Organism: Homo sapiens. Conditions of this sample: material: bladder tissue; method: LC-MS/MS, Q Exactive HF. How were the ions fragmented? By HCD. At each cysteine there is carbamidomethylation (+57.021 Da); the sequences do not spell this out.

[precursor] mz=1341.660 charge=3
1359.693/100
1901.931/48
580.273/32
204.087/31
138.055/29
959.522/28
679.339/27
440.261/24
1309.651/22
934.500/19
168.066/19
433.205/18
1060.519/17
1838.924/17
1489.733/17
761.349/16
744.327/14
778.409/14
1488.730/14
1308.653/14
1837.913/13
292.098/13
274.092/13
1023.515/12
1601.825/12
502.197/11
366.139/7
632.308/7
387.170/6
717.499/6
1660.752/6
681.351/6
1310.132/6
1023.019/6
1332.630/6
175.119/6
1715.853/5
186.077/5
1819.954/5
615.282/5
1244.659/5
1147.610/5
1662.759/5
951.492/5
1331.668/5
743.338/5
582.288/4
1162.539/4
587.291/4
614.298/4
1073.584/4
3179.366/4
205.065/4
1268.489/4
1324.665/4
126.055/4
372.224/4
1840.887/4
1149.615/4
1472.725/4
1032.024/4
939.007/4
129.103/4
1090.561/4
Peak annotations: y4 (433.21); y5 (580.27); y6 (679.34); y7 (778.41); y9 (934.50); y11 (1147.61); y13 (1359.69); y14 (1488.73); y15 (1601.83); y16 (1715.85); y1-H2O (129.10); b15-H2O (1660.75); b17-H2O (1901.93); int PDNVGV (582.29); y14 iso1 (1489.73)
Suggested sequence: LRN[+0.9840]VQAEEMVEFSSGLKGMSLNLEPDNVGVVVFGNDK
P(correct): 40%
Lower-ranked matches: LRNVQ[+0.9840]AEEMVEFSSGLKGMSLNLEPDNVGVVVFGNDK, 25%; LRNVQAEEMVEFSSGLKGMSLNLEPDNVGVVVFGNDK with an M+1 precursor, 15%; LRNVQAEEMVEFSSGLKGMSLN[+0.9840]LEPDNVGVVVFGNDK, 5%